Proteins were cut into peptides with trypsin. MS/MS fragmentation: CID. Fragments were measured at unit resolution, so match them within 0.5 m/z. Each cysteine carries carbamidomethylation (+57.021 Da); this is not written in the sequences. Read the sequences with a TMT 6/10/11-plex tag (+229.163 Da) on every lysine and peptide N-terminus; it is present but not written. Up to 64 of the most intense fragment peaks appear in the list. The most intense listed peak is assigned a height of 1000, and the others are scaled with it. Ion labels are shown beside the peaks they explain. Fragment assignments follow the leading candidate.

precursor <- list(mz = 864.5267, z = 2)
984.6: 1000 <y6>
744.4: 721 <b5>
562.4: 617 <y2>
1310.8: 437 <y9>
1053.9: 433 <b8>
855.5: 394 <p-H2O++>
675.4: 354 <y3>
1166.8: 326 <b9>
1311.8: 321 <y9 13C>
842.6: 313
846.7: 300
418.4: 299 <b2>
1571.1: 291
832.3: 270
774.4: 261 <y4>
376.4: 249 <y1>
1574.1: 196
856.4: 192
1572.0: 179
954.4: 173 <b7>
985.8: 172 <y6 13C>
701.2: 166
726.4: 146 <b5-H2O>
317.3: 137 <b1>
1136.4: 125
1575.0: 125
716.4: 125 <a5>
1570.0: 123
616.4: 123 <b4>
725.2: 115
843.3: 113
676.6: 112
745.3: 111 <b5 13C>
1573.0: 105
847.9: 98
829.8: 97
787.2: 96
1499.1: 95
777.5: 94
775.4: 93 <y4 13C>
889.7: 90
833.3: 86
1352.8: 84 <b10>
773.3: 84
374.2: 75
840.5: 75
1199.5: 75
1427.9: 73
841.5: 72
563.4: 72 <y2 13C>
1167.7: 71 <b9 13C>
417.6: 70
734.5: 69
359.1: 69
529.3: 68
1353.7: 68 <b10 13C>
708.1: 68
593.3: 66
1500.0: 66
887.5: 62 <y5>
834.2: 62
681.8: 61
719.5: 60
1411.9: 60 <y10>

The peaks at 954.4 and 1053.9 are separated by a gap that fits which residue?
The distance between the peaks is 99.5, which fits the residue mass of valine (V), 99.1.

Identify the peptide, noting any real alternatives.
STPTQPIVIWK (very high, 99%)